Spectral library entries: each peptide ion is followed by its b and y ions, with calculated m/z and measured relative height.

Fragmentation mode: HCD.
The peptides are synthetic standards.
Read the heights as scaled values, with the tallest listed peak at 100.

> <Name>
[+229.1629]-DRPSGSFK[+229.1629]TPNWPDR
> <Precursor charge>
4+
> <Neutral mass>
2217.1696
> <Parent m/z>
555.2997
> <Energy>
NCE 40
ProductMz rel. int. assignment
=============================
175.119   100       y1
194.103   1         y3++
251.153   17        b2++
290.146   3         y2
299.679   2         b3++
344.164   2         y5++
345.197   27        b1
371.706   1         b5++
387.199   26        y3
415.222   3         b6++
445.259   6         b8+++
478.942   13        b9+++
488.756   2         b7++
501.298   4         b2
511.293   3         b10+++
549.307   36        b11+++
573.278   10        y4
611.333   5         b12+++
621.843   3         y8++
625.334   7         y14+++
682.027   16        b14+++
687.321   12        y5
695.377   4         y9++
717.909   3         b9++
738.893   4         y10++
767.404   4         y11++
784.374   24        y6
810.920   2         y12++
823.457   8         b11++
859.447   7         y13++
885.421   4         y7
976.505   4         b7
$$$$

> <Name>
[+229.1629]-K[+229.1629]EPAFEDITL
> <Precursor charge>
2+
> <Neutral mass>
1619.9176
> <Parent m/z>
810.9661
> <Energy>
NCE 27
ProductMz rel. int. assignment
=============================
233.150   8         y2
516.318   5         b5++
580.839   12        b6++
587.428   2         b1
638.353   100       b7++
694.895   100       b8++
716.471   7         b2
745.419   70        b9++
884.561   2         b4
905.461   4         y8
1160.672  1         b6
1275.698  3         b7
1388.783  3         b8
$$$$

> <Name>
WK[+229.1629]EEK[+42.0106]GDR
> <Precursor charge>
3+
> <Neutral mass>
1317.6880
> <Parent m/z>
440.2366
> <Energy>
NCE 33
ProductMz rel. int. assignment
=============================
175.119   49        y1
259.140   13        y4++
290.146   5         y2
337.197   10        b3++
347.167   85        y3
517.273   78        y4
544.344   43        b2
566.812   100       y7++
646.315   36        y5
673.387   9         b3
775.358   45        y6
802.430   11        b4
$$$$

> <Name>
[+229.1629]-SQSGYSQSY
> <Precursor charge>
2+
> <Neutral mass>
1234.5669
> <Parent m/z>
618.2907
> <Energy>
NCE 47
ProductMz rel. int. assignment
=============================
182.081   43        y1
269.113   9         y2
317.202   28        b1
445.261   37        b2
532.293   48        b3
589.314   100       b4
752.378   24        b5
839.410   6         b6
$$$$